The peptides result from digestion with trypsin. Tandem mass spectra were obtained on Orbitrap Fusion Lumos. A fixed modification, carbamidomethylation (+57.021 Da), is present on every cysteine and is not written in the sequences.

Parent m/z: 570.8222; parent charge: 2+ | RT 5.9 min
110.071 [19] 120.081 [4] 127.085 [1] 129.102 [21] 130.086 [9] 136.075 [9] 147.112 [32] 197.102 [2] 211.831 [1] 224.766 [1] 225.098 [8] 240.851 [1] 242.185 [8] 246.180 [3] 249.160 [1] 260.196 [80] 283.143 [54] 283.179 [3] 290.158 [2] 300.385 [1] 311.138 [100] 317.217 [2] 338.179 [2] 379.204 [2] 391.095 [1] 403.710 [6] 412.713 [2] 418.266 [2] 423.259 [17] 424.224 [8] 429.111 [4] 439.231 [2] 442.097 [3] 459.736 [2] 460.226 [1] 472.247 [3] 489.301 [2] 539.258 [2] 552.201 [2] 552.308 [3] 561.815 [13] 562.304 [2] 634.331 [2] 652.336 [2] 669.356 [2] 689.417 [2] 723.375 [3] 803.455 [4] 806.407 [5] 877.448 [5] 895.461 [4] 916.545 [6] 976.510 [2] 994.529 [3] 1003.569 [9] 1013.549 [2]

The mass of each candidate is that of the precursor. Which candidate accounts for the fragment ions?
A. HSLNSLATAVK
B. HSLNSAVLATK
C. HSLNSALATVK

A
Matching b and y ions: 17 for A, 9 for B and 13 for C.

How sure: secure
Ion assignments:
110.071 → H immonium
129.102 → y1-H2O+
130.086 → y1-NH3+
147.112 → y1+
197.102 → a2+
225.098 → b2+
246.180 → y2+
317.217 → y3+
338.179 → b3+
403.710 → b8-H2O++
412.713 → b8++
418.266 → y4+
439.231 → b9-H2O++
489.301 → y5+
539.258 → b5+
561.815 → precursor-H2O++
562.304 → precursor-NH3++
634.331 → b6-H2O+
652.336 → b6+
689.417 → y7+
723.375 → b7+
803.455 → y8+
806.407 → b8-H2O+
877.448 → b9-H2O+
895.461 → b9+
916.545 → y9+
976.510 → b10-H2O+
994.529 → b10+
1003.569 → y10+